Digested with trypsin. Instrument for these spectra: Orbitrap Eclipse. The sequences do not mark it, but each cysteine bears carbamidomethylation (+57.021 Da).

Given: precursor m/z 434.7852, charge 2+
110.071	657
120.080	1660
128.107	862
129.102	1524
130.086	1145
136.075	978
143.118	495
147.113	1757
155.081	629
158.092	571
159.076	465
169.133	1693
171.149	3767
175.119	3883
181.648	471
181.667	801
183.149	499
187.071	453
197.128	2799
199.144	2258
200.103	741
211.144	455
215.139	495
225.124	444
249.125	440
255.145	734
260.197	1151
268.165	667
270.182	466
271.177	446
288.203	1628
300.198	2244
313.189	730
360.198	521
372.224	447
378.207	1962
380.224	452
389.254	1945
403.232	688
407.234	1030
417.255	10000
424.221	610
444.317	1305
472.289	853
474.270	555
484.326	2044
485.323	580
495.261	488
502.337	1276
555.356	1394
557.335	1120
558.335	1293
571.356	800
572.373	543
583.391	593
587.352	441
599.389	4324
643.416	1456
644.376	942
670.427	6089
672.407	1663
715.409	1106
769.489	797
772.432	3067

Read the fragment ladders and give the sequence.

The precursor ion at m/z 434.7852 carries charge 2+, so its neutral mass is 867.556 Da.

y ladder from the C-terminus, baseline water + proton = 19.018:
y1 175.119: +156.101 = R
y2 288.203: +113.084 = L/I
y3 389.254: +101.051 = T
y4 502.337: +113.083 = L/I
y5 599.389: +97.052 = P
y6 670.427: +71.038 = A
y7 769.489: +99.062 = V
Delta (MH+ - last y): 99.07 = V

Start at 1.007 (a proton) and follow the b series from the N-terminus:
b2 199.144: +198.137 = a gap consistent with V + V
b3 270.182: +71.038 = A

The matched peptide reads VVAPITLR and has a calculated mass of 867.554 Da. Caveat: nothing in these steps tells L from I.

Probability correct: 0.99
Matched peaks: {"y1-NH3": 158.092, "a2": 171.149, "y1": 175.119, "b2": 199.144, "int(VAP)": 268.165, "b3": 270.182, "y2-NH3": 271.177, "y2": 288.203, "y5^2": 300.198, "y3-NH3": 372.224, "y3": 389.254, "y4-H2O": 484.326, "y4": 502.337, "y5": 599.389, "y6": 670.427, "y7": 769.489}